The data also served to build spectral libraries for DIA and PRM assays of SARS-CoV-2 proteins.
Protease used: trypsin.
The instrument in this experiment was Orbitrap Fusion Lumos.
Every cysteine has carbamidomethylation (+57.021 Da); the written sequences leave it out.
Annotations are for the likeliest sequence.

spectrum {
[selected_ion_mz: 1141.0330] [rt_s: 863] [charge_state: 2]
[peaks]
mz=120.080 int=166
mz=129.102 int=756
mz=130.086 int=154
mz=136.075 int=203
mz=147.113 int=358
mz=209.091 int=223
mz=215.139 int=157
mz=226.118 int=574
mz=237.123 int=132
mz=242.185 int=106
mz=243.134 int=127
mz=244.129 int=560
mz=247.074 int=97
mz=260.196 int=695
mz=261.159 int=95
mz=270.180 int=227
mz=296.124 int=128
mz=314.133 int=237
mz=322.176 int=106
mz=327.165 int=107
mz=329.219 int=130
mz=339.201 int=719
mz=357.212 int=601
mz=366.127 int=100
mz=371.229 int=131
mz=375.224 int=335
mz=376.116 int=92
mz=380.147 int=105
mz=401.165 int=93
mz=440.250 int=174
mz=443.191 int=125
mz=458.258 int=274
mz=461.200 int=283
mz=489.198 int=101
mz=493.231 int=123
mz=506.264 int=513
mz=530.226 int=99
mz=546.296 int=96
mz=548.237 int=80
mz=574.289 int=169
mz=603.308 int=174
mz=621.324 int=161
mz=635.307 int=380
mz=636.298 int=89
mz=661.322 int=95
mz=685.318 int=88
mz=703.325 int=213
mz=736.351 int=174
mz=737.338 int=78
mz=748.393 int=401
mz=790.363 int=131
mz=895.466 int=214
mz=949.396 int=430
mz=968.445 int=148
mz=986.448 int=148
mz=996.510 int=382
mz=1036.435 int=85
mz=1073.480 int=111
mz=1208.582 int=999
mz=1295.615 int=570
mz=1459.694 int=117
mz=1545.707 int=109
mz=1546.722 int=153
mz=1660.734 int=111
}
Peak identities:
F immonium	120.080
y1-18	129.102
y1-17	130.086
Y immonium	136.075
y1	147.113
int. LT	215.139
b2-18	226.118
y2-18	242.185
int. LE	243.134
b2	244.129
int. MD	247.074
y2	260.196
int. FL	261.159
int. PDT-18	296.124
int. PDT	314.133
a3	329.219
b3-18	339.201
b3	357.212
int. YDS	366.127
y3	375.224
int. EMD	376.116
int. TYD	380.147
int. SPDT	401.165
b4-18	440.250
b4	458.258
int. PDTF	461.200
int. LEMD	489.198
int. LTYD	493.231
y4	506.264
int. PDTFL	574.289
b5-18	603.308
b5	621.324
y5	635.307
int. PDTFLE	703.325
b6	736.351
y6	748.393
y7	895.466
b8-18	968.445
b8	986.448
y8	996.510
b9	1073.480
y10	1208.582
y11	1295.615
y13	1545.707
y13+i	1546.722
y14	1660.734
Sequences that fit: {"DKLTYDSYSPDTFLEMDLK": "99%"}
Chemical formula: C102H153N21O36S; Calculated mass: 2280.0508 Da; Explained intensity: 84%; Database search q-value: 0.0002; Order not shown by the fragments: D1-K2, S7-Y8, P10-D11